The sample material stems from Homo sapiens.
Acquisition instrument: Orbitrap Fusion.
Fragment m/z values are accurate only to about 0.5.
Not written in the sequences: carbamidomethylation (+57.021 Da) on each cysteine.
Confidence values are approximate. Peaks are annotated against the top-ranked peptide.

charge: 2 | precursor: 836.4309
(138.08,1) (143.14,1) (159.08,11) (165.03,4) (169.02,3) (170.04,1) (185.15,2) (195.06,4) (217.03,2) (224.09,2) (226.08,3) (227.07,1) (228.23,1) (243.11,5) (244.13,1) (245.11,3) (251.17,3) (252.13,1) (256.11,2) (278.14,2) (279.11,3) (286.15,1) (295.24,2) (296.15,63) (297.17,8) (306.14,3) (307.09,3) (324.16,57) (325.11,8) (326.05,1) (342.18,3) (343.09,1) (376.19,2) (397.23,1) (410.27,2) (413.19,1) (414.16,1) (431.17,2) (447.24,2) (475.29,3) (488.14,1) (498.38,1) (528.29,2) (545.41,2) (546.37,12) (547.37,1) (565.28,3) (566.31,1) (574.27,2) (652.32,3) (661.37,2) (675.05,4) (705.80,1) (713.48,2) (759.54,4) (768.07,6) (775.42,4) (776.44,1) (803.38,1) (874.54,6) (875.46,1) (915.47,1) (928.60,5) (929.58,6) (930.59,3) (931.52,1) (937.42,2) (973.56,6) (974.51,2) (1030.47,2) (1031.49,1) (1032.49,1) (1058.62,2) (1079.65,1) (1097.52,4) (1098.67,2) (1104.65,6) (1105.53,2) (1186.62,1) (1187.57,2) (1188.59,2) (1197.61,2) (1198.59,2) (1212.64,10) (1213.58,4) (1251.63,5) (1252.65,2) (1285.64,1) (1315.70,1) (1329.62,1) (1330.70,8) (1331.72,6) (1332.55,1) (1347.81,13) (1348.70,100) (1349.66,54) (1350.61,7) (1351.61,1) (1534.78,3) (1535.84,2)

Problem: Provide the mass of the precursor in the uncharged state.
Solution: Multiplying (m/z − 1.00728) by 2 gives a neutral mass of 1670.847 Da.

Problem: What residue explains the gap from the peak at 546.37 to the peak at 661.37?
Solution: Spacing 115.00 -> aspartate (D), residue mass 115.03.

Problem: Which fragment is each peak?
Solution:
475.29  y4
546.37  y5
661.37  y6
775.42  y7
874.54  y8
973.56  y9
1104.65  y10
1251.63  y11
1348.70  y12
675.05  y12²⁺
1534.78  y13
768.07  y13²⁺
324.16  b2
1330.70  y12-H2O
306.14  b2-H2O
307.09  b2-NH3
296.15  a2
159.08  imm W
547.37  y5 iso1
776.44  y7 iso1
875.46  y8 iso1
974.51  y9 iso1
1105.53  y10 iso1
1252.65  y11 iso1
1349.66  y12 iso1
1535.84  y13 iso1

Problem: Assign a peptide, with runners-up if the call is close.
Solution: HWPFMVVNDAGR[Label:13C(6)15N(4)]PK[Label:13C(6)15N(2)], 0.99

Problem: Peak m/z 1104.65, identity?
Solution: The ion y10 accounts for m/z 1104.65: the last 10 residues (MVVNDAGRPK), charge 1+.

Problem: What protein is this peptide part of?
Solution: Heat shock cognate 71 kDa protein (HSPA8, P11142), residues 89 to 102.

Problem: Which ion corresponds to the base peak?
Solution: For m/z 1348.70, the assignment is y12: the last 12 residues (PFMVVNDAGRPK), charge 1+.

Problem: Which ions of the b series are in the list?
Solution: b2.